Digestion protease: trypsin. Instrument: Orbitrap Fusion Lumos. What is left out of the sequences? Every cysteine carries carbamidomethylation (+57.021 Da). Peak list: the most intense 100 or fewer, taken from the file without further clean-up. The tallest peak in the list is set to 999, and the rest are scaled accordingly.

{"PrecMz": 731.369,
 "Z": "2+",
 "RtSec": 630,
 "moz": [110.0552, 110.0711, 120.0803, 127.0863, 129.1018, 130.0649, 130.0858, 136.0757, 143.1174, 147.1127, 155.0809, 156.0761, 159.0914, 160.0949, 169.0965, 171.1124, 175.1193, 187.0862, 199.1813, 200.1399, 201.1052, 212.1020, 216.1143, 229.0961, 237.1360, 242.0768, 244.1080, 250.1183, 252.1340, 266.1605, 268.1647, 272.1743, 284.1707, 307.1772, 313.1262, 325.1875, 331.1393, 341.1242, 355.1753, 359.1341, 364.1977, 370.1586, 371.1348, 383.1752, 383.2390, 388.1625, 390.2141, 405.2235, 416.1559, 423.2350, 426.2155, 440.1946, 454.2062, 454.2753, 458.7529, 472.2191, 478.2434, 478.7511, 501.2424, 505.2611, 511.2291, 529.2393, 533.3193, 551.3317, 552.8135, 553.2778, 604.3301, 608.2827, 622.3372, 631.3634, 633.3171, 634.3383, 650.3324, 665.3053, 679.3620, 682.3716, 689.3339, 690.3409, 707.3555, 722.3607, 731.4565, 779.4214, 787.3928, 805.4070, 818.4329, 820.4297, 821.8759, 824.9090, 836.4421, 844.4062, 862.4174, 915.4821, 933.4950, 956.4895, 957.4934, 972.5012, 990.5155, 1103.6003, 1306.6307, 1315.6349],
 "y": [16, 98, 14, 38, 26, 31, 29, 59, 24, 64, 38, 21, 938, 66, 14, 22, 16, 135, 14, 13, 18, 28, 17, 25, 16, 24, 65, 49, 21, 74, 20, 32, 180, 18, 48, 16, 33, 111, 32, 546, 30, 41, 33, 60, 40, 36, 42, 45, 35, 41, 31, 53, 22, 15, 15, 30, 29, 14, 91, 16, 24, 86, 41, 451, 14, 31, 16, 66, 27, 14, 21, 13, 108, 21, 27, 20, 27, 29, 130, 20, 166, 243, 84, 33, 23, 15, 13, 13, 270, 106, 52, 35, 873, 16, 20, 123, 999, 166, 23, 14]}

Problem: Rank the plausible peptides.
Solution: DGWLGPGPMPAVHK
ID confidence: 0.99
Could also be: nothing close

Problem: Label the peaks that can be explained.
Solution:
H immonium	110.0711
int(GP-CO)	127.0863
y1-H2O	129.1018
y1-NH3	130.0858
int(LG-CO)	143.1174
y1	147.1127
int(GP)	155.0809
W immonium	159.0914
W immonium M+1	160.0949
int(PA)	169.0965
int(LG)	171.1124
int(GPG)	212.1020
int(GW-CO)	216.1143
int(VH)	237.1360
int(GW)	244.1080
int(PGP)	252.1340
y2-H2O	266.1605
int(LGP)	268.1647
y2	284.1707
int(LGPG)	325.1875
a3	331.1393
b3-H2O	341.1242
b3	359.1341
int(PGPM)	383.1752
y3	383.2390
y7++	390.2141
int(PAVH)	405.2235
b4-H2O	454.2062
y4	454.2753
b4	472.2191
a5	501.2424
b5-H2O	511.2291
b5	529.2393
y5	551.3317
b6-H2O	608.2827
int(PMPAVH)	633.3171
b7-H2O	665.3053
y6	682.3716
p-H2O++	722.3607
y7	779.4214
y8	836.4421
y9	933.4950
y10	990.5155
y11	1103.6003

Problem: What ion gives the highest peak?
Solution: The peak at m/z 990.5155 is the ion y10, which here means the last 10 residues (GPGPMPAVHK), charge 1+.

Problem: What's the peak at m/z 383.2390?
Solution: m/z 383.2390 represents y3, namely the last 3 residues (VHK), charge 1+.

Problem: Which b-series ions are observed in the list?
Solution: b3, b4 and b5.

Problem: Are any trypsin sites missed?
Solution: No missed sites.